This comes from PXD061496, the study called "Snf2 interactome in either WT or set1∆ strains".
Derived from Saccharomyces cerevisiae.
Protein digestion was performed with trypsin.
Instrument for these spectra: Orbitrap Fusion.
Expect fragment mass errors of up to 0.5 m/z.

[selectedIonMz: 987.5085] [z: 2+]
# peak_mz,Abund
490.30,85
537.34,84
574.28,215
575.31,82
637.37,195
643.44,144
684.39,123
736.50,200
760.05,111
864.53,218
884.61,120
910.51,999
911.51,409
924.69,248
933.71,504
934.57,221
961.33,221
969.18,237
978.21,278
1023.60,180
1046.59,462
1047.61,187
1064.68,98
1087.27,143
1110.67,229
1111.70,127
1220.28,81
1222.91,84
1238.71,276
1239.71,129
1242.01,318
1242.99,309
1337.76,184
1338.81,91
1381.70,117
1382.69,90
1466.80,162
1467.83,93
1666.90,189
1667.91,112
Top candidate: (cam)-IHSIEVQSLPEFFTNR, low, 45%; else IH(cam)SIEVQSLPEFFTNR, very low, 30%; else something unlisted, very low, 25%
Precursor neutral mass: 1973.002 Da
Matched peaks, taking the likeliest candidate:
* 537.34 = y4
* 684.39 = y5
* 910.51 = y7
* 1023.60 = y8
* 1110.67 = y9
* 1238.71 = y10
* 1337.76 = y11
* 1466.80 = y12
* 1666.90 = y14
* 637.37 = b5
* 736.50 = b6
* 864.53 = b7
* 1064.68 = b9
* 490.30 = b4-H2O
* 1046.59 = b9-H2O
* 911.51 = y7 13C
* 1111.70 = y9 13C
* 1239.71 = y10 13C
* 1338.81 = y11 13C
* 1467.83 = y12 13C